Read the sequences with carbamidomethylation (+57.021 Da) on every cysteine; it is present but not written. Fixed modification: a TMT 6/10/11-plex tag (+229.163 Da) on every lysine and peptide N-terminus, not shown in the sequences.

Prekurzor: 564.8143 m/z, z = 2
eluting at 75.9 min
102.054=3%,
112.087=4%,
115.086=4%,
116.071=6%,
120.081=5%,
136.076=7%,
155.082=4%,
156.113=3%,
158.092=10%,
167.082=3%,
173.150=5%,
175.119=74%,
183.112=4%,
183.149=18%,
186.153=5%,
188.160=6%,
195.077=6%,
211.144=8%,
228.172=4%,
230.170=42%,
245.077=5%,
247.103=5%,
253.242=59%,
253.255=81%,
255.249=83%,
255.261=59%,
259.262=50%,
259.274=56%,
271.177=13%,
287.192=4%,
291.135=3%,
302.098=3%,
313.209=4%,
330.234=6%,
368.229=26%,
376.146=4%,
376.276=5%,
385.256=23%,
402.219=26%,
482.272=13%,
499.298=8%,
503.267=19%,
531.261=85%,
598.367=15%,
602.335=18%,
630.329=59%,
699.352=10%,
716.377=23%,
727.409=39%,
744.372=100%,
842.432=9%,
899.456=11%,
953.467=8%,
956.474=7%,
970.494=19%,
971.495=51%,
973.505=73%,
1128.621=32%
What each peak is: imm. E 102.05 | imm. R-17 112.09 | y1-17 158.09 | y1 175.12 | tag ion 230.17 | y2-17 271.18 | b1 287.19 | y3-17 368.23 | y3 385.26 | b2 402.22 | y4-17 482.27 | y4 499.30 | a3 503.27 | b3 531.26 | y5 598.37 | a4 602.34 | b4 630.33 | a5 716.38 | y6 727.41 | b5 744.37 | y7 842.43 | precursor 1128.62
Rank 1: GDEVNPLR
How sure: 99%
Mods: only the fixed ones
Intensity explained: 48%
Cleavages seen: 6 of 7
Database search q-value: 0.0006
Precursor neutral mass: 1127.614 Da
Order not shown by the fragments: P6-L7

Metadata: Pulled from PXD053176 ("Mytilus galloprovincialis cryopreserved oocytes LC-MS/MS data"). In terms of species, the sample is from Mytilus galloprovincialis. The sample: material: oocytes; multiplexed conditions: seawater control, DMSO 1.5 M, ethylene glycol 1.5 M, each cryoprotectant with flash freezing or monitored slow freezing; fraction: 2. The digest was prepared with trypsin. Instrument: LTQ Orbitrap Elite.